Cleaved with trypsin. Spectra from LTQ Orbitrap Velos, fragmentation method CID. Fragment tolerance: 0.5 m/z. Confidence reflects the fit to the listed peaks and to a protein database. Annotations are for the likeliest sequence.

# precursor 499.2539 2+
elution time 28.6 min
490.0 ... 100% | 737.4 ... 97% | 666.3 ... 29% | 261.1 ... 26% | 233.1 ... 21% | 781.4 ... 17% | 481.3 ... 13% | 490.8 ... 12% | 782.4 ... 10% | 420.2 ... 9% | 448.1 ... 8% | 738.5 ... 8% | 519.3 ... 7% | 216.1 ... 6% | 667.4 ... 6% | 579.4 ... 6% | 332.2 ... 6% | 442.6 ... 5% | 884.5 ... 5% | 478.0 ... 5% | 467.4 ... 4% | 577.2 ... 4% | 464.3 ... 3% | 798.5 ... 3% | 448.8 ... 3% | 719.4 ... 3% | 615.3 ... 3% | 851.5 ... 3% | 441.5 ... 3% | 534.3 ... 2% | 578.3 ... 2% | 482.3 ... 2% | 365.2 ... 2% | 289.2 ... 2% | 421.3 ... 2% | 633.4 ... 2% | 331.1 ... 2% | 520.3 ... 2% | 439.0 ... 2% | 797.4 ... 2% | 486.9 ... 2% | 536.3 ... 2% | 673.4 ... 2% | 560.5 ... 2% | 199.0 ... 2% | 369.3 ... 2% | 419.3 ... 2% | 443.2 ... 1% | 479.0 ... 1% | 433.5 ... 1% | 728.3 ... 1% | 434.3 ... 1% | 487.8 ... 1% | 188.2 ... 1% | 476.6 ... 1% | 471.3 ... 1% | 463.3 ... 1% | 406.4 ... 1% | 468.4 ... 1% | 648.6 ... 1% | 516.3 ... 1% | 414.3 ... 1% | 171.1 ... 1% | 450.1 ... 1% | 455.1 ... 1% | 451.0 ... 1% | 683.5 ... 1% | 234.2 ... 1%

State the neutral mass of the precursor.
In daltons, 996.493, from (m/z − 1.00728) × 2.

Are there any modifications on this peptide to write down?
Yes, it is modified: oxidation on M8.

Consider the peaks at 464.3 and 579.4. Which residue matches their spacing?
Observed 115.1, residue mass 115.0, matched to aspartate (D).

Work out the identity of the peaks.
365.2 y3 +AM[Oxidation]K
464.3 y4 +V
579.4 y5 +D
666.3 y6 +S
737.4 y7 +A
884.5 y8 +F
261.1 b2 +LF
332.2 b3 +A
534.3 b5 +SD
851.5 b8 +VAM[Oxidation]
719.4 y7-H2O
615.3 b6-H2O
490.0 prec-H2O^2
667.4 y6 iso1
738.5 y7 iso1

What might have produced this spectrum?
LFASDVAM[Oxidation]K
Chance of being right: 99%

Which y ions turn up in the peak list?
y3, y4, y5, y6, y7 and y8.

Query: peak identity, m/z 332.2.
Ion b3 is the peak at m/z 332.2: the first 3 residues (LFA), charge 1+.

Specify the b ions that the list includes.
b2, b3, b5 and b8.

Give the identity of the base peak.
Ion: prec-H2O^2. m/z: 490.0. Corresponds to the whole peptide after loss of water.